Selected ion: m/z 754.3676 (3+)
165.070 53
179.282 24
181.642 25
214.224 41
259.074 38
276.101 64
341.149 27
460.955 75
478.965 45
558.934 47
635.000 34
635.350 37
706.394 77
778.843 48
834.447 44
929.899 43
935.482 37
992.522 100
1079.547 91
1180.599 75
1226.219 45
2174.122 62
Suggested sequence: M[Oxidation]QTSKPGSFTTSGTQAFNQVK - 90%
Monoisotopic mass: 2260.0794 Da; Precursor mass error: +0.7 ppm; Bond coverage: 8 of 20; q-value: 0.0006; Observed mass: 2260.081 Da
Assignments:
| m/z | ion |
|---|---|
| 259.07 | b2-NH3 |
| 276.10 | b2 |
| 635.35 | y5 |
| 706.39 | y6 |
| 834.45 | y7 |
| 935.48 | y8 |
| 992.52 | y9 |
| 1079.55 | y10 |
| 1180.60 | y11 |

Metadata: Sample species: Paramecium tetraurelia. Proximity-labelled proteins separated in gel; plugs destained, reduced (DTT), alkylated (IAA), trypsin digested, ZipTip desalted; nano-LC C18 98-min gradient on Q Exactive Plus, positive mode, Top20 HCD DDA. Digestion protease: trypsin.